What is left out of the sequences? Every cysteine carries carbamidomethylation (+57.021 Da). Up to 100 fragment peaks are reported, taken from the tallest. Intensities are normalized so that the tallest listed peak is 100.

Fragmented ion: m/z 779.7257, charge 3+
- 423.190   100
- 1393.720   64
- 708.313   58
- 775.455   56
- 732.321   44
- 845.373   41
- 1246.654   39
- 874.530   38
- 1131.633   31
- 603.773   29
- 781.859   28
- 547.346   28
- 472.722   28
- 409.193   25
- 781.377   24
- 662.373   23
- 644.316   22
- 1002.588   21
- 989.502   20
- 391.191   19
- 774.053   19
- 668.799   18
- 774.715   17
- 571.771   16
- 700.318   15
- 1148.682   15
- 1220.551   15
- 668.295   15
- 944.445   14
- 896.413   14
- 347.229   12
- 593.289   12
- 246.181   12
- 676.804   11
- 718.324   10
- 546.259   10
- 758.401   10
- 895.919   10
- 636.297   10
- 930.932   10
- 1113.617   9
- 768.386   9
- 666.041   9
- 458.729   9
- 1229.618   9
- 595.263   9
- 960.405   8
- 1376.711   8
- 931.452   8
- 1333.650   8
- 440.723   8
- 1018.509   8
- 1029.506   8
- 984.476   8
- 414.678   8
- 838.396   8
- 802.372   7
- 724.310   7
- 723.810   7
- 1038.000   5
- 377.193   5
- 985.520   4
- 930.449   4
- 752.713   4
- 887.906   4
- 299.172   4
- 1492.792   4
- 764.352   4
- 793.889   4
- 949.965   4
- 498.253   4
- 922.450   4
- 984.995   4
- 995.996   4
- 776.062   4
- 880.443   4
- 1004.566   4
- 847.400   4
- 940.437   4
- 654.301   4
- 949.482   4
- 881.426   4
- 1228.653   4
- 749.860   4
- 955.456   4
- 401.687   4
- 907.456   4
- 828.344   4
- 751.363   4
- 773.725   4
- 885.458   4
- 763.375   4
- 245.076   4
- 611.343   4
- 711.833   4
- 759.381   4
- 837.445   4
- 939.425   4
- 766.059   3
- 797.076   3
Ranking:
1) [Carbamyl]-M[Oxidation]RFVDHVFDEQVIDSLTVK (firm, 99%)
PTMs: carbamylation on the N-terminus and oxidation on M1 | Elemental formula: C103H161N27O33S | Error: +3.5 ppm | Share of listed intensity explained: 68% | Bonds covered: 14 of 18 | Protein match: Dolichyl-diphosphooligosaccharide--protein glycosyltransferase subunit 1 (RPN1, P04843) | Species: Homo sapiens | Precursor neutral mass: 2336.155 Da
Matched peaks: 245.08 int. DE, 246.18 y2, 347.23 y3, 414.68 b6-NH3 2+, 423.19 b6 2+, 472.72 b7 2+, 546.26 b8 2+, 547.35 y5, 593.29 b4, 595.26 b9-NH3 2+, 603.77 b9 2+, 644.32 b5-CH4SO, 662.37 y6, 668.30 b10 2+, 668.80 b10 2+ M+1, 708.31 b5, 723.81 b11-NH3 2+, 724.31 b11-NH3 2+ M+1, 732.32 b11 2+, 773.73 parent-H2O 3+, 774.05 parent-NH3 3+, 775.46 y7, 781.38 b6-CH4SO, 781.86 b12 2+, 828.34 b6-NH3, 838.40 b13 2+, 845.37 b6, 874.53 y8, 880.44 b7-CH4SO, 895.92 b14 2+, 896.41 b14 2+ M+1, 939.43 b15 2+, 944.45 b7, 1002.59 y9, 1113.62 y10-H2O, 1131.63 y10, 1228.65 y11-H2O, 1229.62 y11-NH3, 1246.65 y11, 1376.71 y12-NH3, 1393.72 y12, 1492.79 y13

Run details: Taxon: Homo sapiens. Sample details: strain: U2OS; treatment: untreated; time: 0 h; extract: His10-SUMO-2 conjugate purification (denaturing). Proteins were digested with trypsin. The experiment used HCD for fragmentation.